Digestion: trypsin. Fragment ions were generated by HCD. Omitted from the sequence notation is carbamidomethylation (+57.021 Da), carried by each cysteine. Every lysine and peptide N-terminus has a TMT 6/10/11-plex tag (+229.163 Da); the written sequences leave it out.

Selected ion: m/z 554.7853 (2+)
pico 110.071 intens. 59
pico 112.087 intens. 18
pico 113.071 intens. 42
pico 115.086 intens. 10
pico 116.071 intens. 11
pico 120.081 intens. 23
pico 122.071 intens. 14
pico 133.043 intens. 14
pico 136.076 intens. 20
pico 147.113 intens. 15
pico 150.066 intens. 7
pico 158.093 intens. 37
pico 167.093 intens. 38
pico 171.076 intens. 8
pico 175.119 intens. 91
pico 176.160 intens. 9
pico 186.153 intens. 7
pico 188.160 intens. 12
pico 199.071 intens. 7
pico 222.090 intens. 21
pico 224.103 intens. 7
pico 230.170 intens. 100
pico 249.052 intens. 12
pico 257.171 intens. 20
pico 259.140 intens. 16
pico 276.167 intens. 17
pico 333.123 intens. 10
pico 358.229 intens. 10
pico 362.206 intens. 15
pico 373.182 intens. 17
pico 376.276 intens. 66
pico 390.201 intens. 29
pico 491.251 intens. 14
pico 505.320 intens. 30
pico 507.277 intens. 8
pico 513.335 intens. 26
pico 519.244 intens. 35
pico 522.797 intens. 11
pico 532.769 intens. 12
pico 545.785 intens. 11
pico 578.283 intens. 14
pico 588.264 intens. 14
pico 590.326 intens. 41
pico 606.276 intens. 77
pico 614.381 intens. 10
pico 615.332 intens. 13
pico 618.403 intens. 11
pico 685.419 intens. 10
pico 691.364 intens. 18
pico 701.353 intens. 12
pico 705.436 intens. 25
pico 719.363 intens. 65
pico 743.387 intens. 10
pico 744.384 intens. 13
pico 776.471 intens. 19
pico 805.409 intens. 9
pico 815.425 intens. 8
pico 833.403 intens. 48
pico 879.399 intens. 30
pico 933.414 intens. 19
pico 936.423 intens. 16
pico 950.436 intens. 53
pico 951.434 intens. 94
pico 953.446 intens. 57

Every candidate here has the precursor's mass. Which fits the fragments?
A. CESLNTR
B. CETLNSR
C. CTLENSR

Candidate A: CESLNTR.

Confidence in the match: firm, 99%
Ion assignments:
- 112.087: immonium R-NH3
- 133.043: immonium C(cam)
- 158.093: y1-NH3
- 175.119: y1
- 230.170: whole tag
- 259.140: y2-NH3
- 276.167: y2
- 362.206: a1
- 373.182: y3-NH3
- 390.201: b1
- 491.251: a2
- 519.244: b2
- 545.785: prec-H2O 2+
- 578.283: a3
- 588.264: b3-H2O
- 590.326: y5
- 606.276: b3
- 691.364: a4
- 701.353: b4-H2O
- 719.363: b4
- 805.409: a5
- 833.403: b5